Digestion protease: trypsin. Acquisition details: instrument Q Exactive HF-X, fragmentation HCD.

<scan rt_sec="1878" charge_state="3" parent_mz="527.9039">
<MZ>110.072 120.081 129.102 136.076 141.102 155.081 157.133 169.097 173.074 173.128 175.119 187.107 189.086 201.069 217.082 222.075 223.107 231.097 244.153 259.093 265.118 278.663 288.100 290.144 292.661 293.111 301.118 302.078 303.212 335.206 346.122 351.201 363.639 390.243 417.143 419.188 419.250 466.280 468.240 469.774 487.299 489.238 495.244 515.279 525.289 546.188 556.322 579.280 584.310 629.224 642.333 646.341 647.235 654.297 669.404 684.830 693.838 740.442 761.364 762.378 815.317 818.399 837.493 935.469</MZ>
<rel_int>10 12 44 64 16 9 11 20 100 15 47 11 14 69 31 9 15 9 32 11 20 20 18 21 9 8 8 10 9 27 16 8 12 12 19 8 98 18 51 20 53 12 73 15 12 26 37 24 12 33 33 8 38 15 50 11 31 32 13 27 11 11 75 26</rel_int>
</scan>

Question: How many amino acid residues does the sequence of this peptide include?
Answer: It contains 14 residues.

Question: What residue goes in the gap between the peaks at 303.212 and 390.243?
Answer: Between the peaks lies a gap of 87.031, matching serine (S), for which the residue mass is 87.032.

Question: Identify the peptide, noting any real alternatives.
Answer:
1) PCSEETPAIS[Phospho]PSKR | 99%

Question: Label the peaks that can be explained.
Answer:
internal-PA-CO	141.102
internal-PA	169.097
a2	173.074
y1	175.119
internal-SE-CO	189.086
b2	201.069
internal-SE	217.082
internal-ET	231.097
y4++	244.153
internal-EE	259.093
y5-H3PO4++	278.663
b3	288.100
y2	303.212
y6-H3PO4++	335.206
internal-SEE	346.122
y3	390.243
b4	417.143
y8-H3PO4++	419.250
y8++	468.240
y9-H3PO4++	469.774
y4	487.299
p-H3PO4+++	495.244
b5	546.188
y5-H3PO4	556.322
b6-H2O	629.224
y12-H3PO4++	642.333
b6	647.235
y5	654.297
y6-H3PO4	669.404
y13-H3PO4++	693.838
y7-H3PO4	740.442
b8	815.317
y8-H3PO4	837.493
y8	935.469